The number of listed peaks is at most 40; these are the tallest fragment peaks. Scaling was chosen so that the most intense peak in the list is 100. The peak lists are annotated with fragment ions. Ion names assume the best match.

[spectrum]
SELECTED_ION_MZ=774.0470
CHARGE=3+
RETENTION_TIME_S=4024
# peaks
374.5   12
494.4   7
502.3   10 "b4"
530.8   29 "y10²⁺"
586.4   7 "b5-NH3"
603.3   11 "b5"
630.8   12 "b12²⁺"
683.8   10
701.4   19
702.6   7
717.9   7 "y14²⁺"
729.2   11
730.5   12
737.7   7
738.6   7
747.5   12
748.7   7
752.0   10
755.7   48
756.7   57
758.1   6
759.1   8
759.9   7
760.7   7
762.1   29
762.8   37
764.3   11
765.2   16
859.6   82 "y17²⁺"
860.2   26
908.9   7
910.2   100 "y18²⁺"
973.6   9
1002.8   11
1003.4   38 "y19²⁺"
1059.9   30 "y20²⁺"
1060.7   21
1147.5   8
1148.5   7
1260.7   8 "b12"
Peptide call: SNNWTPGEASDTPPLPPHATPK(+6)
Probability correct: 90%
Runners-up: -
Modified residues: a heavy SILAC label on K22; Formula: C96[13C]6H152N28O34; Bond coverage: 6 of 21; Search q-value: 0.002; Protein: Suppressor of yeast profilin deletion (SYP1, P25623); Residues: 405-426; Species: Saccharomyces cerevisiae

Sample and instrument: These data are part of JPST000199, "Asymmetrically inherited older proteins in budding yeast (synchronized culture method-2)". Species: Saccharomyces cerevisiae. Sample details: run type: fraction series; material: daughter cells; time: one synchronized cell cycle from virgin G1 cells; fraction: 9. Proteins were subjected to digestion with trypsin. The data come from LTQ Orbitrap. Expect fragment mass errors of up to 0.5 m/z.